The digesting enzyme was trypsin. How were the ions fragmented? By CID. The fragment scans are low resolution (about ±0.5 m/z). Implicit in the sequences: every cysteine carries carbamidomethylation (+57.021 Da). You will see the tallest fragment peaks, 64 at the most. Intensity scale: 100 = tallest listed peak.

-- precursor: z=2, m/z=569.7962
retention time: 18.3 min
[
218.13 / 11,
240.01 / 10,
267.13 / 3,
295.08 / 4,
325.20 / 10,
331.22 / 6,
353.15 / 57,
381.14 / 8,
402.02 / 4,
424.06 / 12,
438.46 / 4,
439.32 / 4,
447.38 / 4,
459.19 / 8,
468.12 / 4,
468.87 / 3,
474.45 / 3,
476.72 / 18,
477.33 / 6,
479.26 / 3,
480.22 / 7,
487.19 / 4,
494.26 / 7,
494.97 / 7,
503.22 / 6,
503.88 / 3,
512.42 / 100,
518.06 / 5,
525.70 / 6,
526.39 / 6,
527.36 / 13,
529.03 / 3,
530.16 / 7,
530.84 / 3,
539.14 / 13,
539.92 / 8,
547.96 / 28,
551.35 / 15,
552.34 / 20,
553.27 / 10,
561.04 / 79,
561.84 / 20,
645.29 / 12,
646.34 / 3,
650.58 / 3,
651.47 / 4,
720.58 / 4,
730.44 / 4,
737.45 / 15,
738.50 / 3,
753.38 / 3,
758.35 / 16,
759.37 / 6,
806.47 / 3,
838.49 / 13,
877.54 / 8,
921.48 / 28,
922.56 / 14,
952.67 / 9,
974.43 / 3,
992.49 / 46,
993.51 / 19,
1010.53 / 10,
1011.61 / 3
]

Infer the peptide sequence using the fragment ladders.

Taking the precursor at m/z 569.7962 with its charge of 2+, we get a neutral mass of 1137.578 Da.

In the y series, reading runs from the C-terminus and begins at water plus a proton (19.018):
y2 218.13: +199.11 = a gap that may be A + K/Q (this step gives no order)
y3 381.14: +163.01 = Y
y4 494.26: +113.12 = L/I
y6 737.45: +243.19 = a gap that may be D + K/Q, or E + N, or G + W, or R + S (this step gives no order)
y7 838.49: +101.04 = T
y8 952.67: +114.18 = N
From the end of the y ladder to the whole peptide (MH+): 185.92 = a gap that may be W, or A + D, or E + G, or S + V (this step gives no order)

b series, read from the N-terminus, beginning at a proton (1.007):
b ion 645.29: +644.28 = residues not identified by this step
b ion 758.35: +113.06 = L/I
b ion 921.48: +163.13 = Y
b ion 992.49: +71.01 = A
Between the last b ion and the whole peptide (MH+ - H2O): 128.08 = K/Q

Sequence with mass gaps: <185.92>NT<243.19>LYA(K/Q). Each L may be isoleucine.

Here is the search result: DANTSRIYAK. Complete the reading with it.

DA accounts for the 185.92 gap (calc. 186.064).
SR accounts for the 243.19 gap (calc. 243.133).
Calculated mass 1137.578 Da; observed 1137.578 Da.

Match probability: 99%
Labelled peaks: y2 218.13, y3 381.14, y4 494.26, y6 737.45, y7 838.49, y8 952.67, y8^2+ 476.72, y9^2+ 512.42, b6 645.29, b7 758.35, b8 921.48, b9 992.49, b9-H2O 974.43, a7 730.44, precursor-H2O^2+ 561.04, b6 isotope 646.34, y6 isotope 738.50, b7 isotope 759.37, b8 isotope 922.56, b9 isotope 993.51